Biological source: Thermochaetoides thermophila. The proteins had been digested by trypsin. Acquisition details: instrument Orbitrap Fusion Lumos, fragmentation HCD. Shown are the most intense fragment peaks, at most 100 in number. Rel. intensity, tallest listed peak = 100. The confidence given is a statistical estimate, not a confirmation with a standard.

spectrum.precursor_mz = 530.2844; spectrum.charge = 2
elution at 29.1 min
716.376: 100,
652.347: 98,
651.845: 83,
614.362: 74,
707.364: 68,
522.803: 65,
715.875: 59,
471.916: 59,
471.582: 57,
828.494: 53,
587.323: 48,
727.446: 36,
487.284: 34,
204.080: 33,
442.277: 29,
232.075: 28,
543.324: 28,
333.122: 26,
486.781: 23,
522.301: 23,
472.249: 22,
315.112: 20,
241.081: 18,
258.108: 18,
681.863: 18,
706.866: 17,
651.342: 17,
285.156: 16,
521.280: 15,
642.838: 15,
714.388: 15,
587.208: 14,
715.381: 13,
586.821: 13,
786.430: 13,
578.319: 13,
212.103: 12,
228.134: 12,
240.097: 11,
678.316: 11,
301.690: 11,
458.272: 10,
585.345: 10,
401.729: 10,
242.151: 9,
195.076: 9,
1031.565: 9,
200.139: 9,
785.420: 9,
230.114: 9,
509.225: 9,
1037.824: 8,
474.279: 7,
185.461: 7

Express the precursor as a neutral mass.
Mass (neutral) 1058.554 Da, computed as (m/z − 1.00728) × 2.

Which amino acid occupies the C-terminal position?
The residue is arginine (R).

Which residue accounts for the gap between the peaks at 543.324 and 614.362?
Gap 71.038: alanine (A), residue mass 71.037.

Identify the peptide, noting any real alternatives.
#1 C[Carbamidomethyl]ATLATPAVR: 99%

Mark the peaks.
y6 614.362, y8 828.494, y7 727.446, a2 204.080, y4 442.277, b2 232.075, y5 543.324, b3 333.122, b3-H2O 315.112, precursor-H2O++ 521.280

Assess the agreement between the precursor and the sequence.
The theoretical value, m/z 530.2844, yields a relative error of 0.0 ppm.

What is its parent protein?
Dihydrolipoamide acetyltransferase component of pyruvate dehydrogenase complex (CTHT_0009610, G0S0D3, Chaetomium thermophilum), residues 187 to 196.

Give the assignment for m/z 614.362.
The ion y6 gives the peak at m/z 614.362; it corresponds to the last 6 residues (ATPAVR), charge 1+.

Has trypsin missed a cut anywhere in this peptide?
No site was missed.